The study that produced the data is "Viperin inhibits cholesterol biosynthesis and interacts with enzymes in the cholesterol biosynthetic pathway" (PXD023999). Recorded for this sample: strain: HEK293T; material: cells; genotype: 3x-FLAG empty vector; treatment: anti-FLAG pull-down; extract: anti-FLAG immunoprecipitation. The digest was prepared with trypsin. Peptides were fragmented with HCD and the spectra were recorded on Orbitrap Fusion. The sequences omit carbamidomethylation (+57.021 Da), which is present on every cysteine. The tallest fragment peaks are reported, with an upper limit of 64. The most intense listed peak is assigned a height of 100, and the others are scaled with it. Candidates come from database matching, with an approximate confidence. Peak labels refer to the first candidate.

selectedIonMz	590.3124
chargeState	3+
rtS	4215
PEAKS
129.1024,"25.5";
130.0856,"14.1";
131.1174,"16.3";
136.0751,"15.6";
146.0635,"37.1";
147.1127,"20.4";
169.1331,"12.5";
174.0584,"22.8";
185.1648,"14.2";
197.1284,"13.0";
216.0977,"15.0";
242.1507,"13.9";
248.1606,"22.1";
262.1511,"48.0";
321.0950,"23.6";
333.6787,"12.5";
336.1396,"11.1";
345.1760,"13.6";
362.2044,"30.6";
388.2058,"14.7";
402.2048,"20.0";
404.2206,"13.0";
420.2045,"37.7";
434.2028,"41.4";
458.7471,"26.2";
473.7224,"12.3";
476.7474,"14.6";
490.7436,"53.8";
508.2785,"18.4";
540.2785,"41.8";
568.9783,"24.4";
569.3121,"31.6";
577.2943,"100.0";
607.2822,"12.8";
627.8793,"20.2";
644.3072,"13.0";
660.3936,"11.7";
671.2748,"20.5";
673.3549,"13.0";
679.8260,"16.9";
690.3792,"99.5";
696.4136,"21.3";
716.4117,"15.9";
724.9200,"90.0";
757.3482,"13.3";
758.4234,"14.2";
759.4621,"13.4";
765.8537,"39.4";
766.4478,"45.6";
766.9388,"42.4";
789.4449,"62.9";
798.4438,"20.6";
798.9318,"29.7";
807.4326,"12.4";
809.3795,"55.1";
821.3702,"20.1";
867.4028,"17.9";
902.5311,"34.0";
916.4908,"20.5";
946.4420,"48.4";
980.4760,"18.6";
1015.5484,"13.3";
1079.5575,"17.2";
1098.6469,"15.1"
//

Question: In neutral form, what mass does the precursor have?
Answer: 1767.915 Da, where the mass equals 3 times (m/z − 1.00728).

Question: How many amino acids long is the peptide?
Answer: The peptide is 15 residues long.

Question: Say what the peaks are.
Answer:
y_1 +K	147.1127
y_2 +T	248.1606
y_3 +N	362.2044
y_5 +SQ	577.2943
y_6 +L	690.3792
y_7 +V	789.4449
y_8 +L	902.5311
y_10 +PV	1098.6469
y_11 2+ +R	627.8793
y_12 2+ +H	696.4136
y_13 2+ +G	724.9200
y_14 2+ +M[+15.9949]	798.4438
b_1 +[+42.0106]-M	174.0584
b_2 +M[+15.9949]	321.0950
b_5 +GHR	671.2748
b_5 2+	336.1396
b_7 +PV	867.4028
b_7 2+	434.2028
b_8 +L	980.4760
b_8 2+	490.7436
b_9 +V	1079.5575
b_9 2+	540.2785
y_1-H2O	129.1024
y_1-NH3	130.0856
y_3-NH3	345.1760
y_6-NH3	673.3549
y_13-NH3 2+	716.4117
b_9-CH4SO	1015.5484
a_1	146.0635
p-CH4SO 3+	568.9783
internal PV-CO	169.1331
internal PV	197.1284
internal SQ	216.0977
p-CH4SO 3+ M+1	569.3121

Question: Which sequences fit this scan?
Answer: [+42.0106]-MM[+15.9949]GHRPVLVLSQNTK, probability 95%

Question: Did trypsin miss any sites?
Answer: No missed sites.

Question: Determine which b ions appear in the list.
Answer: b1, b2, b5, b7, b8 and b9.

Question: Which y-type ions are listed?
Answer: y1, y2, y3, y5, y6, y7, y8, y10, y11, y12, y13 and y14.

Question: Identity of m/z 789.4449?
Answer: Ion y_7 is the peak at m/z 789.4449: the last 7 residues (VLSQNTK), charge 1+.